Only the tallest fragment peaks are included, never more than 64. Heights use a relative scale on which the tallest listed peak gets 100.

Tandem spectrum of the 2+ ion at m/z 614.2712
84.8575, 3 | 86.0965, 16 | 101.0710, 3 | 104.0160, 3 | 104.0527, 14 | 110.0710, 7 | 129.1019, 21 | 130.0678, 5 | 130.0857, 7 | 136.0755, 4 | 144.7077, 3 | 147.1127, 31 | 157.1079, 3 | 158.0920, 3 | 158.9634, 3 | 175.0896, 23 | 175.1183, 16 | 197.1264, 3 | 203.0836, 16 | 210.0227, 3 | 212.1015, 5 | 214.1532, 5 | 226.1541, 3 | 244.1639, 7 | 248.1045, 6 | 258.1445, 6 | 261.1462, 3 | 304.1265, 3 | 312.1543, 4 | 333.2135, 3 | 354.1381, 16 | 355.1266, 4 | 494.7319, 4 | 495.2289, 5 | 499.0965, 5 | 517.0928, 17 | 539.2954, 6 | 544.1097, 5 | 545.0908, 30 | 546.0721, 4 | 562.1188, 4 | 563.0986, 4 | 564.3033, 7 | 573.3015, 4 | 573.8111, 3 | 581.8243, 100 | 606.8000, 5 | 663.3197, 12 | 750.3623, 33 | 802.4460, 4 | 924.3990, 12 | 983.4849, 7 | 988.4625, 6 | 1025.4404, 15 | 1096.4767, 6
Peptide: MATC(+71.04)SSDQSVK 90%
Chemical formula: C47H82N14O20S2
Share of listed intensity explained: 36%
Bond coverage: 7 of 10
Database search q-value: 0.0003
Order not fixed by the main ion series: S6-Q8, S9-V10
Identified fragments:
147.11	y1 +K
333.21	y3 +SV
663.32	y6 +SDQ
750.36	y7 +S
924.40	y8 +C(+71.04)
1025.44	y9 +T
1096.48	y10 +A
203.08	b2 +MA
304.13	b3 +T
129.10	y1-18
130.09	y1-17
175.09	a2
101.07	Q immonium
104.05	M immonium

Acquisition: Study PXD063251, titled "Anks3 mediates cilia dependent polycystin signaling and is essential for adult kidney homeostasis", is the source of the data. In terms of species, the sample is from Mus musculus. Anti-Anks3 immunoprecipitation with Protein G magnetic beads; SDS-PAGE, 75 kDa band excised, in-gel reduction, alkylation and trypsin digestion; nanoACQUITY C18 nanoLC, Orbitrap HCD MS/MS, label-free quantitation, triplicate injections. Conditions of this sample: strain: Pkd1 flox/flox; Pax8rtTA; TetOCre; material: primary kidney cell culture; extract: anti-Anks3 immunoprecipitate, 75 kDa gel band. Protease for the digest: trypsin. Acquired on Q Exactive Plus.